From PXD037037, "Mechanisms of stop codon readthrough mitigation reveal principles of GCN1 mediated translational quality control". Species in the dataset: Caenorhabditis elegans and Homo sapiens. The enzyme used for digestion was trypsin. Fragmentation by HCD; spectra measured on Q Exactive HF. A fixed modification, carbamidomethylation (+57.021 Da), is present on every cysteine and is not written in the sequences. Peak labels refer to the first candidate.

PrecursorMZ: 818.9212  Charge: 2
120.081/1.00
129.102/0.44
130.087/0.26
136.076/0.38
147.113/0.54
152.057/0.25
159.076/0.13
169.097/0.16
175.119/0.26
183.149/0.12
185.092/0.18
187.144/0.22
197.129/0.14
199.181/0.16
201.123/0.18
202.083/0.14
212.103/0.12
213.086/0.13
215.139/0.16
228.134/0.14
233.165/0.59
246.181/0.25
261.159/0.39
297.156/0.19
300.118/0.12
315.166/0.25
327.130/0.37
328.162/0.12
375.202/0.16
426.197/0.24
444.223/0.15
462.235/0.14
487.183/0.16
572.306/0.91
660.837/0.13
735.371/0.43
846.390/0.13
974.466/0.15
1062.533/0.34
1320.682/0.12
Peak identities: imm. F 120.08, y1-H2O 129.10, y1-NH3 130.09, imm. Y 136.08, y1 147.11, internal-SL 201.12, internal-NS 202.08, internal-PN 212.10, internal-LN 228.13, a2 233.17, y2 246.18, b2 261.16, internal-LNS-H2O 297.16, internal-LNS 315.17, internal-PND 327.13, internal-AQQ 328.16, b3 375.20, internal-PNDV 426.20, b4-H2O 444.22, b4 462.24, y5 572.31, y6 735.37, y7-NH3 846.39, y8-NH3 974.47, y9 1062.53
Match: FLNSLAQQYPNDVK
Probability correct: 99%
Mods: none | Molecular formula: C74H113N19O23 | Precursor error: +1.3 ppm | Explained intensity: 77% | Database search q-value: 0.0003 | Source protein: Peptidase M14 carboxypeptidase A domain-containing protein (CELE_F02D8.4, G5EC96) | Species: Caenorhabditis elegans | Neutral mass: 1635.828 Da